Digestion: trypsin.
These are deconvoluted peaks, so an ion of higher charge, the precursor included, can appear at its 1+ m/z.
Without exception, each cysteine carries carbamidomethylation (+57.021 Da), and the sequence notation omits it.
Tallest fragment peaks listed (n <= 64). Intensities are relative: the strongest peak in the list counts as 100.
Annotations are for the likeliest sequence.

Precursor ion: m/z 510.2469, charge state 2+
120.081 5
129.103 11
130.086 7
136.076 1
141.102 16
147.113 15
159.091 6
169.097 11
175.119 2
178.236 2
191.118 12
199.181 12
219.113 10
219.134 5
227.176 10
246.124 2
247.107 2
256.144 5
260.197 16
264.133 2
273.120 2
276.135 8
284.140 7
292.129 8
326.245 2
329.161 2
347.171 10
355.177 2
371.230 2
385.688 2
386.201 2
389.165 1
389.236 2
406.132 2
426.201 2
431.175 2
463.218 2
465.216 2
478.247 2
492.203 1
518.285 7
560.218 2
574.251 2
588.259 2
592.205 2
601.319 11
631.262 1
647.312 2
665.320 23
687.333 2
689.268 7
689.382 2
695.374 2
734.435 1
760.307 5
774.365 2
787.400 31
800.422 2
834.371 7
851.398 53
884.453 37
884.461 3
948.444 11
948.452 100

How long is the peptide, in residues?
Length: 8 residues.

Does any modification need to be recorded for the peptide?
Yes, it is modified: oxidation on M4.

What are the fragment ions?
948.452 -> y7, 851.398 -> y6, 884.453 -> y7-64, 787.400 -> y6-64, 665.320 -> y5, 141.102 -> a2, 260.197 -> y2, 147.113 -> y1, 169.097 -> b2, 601.319 -> y5-64, 129.103 -> y1-18, 284.140 -> int(PW), 518.285 -> y4, 834.371 -> y6-17, 130.086 -> y1-17, 159.091 -> imm W, 256.144 -> int(PW-28), 355.177 -> b3, 389.236 -> y3, 592.205 -> int(WM(ox)EE), 478.247 -> p-64(2+), 406.132 -> int(M(ox)EE), 426.201 -> y6(2+), 371.230 -> y3-18, 431.175 -> int(PWM(ox)), 560.218 -> int(PWM(ox)E), 647.312 -> y5-18, 631.262 -> b5

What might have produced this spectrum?
- APWM(ox)EELK, near certain

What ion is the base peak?
m/z: 948.452 | Ion: y7 | Description: the last 7 residues (PWMEELK), charge 1+